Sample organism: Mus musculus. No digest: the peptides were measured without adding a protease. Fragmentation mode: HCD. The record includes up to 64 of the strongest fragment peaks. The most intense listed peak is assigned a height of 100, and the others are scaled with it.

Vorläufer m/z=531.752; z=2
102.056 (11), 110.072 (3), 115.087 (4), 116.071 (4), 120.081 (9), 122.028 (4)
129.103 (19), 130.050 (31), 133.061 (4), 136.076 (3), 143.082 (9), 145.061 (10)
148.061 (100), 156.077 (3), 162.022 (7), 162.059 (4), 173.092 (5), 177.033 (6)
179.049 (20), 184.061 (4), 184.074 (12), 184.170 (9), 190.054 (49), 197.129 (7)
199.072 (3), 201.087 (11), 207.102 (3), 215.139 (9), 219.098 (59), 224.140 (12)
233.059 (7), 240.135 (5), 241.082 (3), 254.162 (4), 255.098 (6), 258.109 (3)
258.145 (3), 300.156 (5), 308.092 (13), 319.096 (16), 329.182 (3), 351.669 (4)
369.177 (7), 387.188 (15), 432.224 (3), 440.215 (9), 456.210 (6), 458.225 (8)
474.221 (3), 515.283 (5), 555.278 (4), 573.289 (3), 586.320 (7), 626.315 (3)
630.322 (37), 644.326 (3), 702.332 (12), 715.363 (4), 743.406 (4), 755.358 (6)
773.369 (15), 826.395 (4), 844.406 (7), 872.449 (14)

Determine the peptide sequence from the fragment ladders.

A precursor at m/z 531.752 with charge 2+ means a neutral mass of 1061.489 Da.

We read the b series from the N-terminus, starting from a proton (1.007):
b1 130.050: +129.043 = perhaps E
b3 387.188: +257.138 = a gap that fits E + K, or R + T (order open)
b4 474.221: +87.033 = S
b5 573.289: +99.068 = V
b6 702.332: +129.043 = E
b7 773.369: +71.037 = A
b8 844.406: +71.037 = A
Delta mass, final b ion to full peptide (MH+ minus water): 200.08 = a gap that fits A + E, or C + P (order open)

So far the sequence reads <129.043><257.138>SVEAA<200.08>, with masses in place of the unread parts.

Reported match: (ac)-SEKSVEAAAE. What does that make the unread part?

(ac)-S accounts for the 129.043 gap (calc. 129.043).
EK accounts for the 257.138 gap (calc. 257.138).
AE accounts for the 200.08 gap (calc. 200.080).
The whole peptide comes to 1061.488 Da, against 1061.489 measured.

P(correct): 98%
Identified fragments: 148.061 [y1], 219.098 [y2], 130.050 [b1], 387.188 [b3], 474.221 [b4], 573.289 [b5], 702.332 [b6], 351.669 [b6^2+], 773.369 [b7], 844.406 [b8], 458.225 [b9^2+], 201.087 [y2-H2O], 241.082 [b2-H2O], 369.177 [b3-H2O], 456.210 [b4-H2O], 555.278 [b5-H2O], 755.358 [b7-H2O], 826.395 [b8-H2O], 102.056 [a1], 115.087 [int. AA-CO], 143.082 [int. AA], 240.135 [int. EK-H2O], 258.145 [int. EK], 300.156 [int. VEA]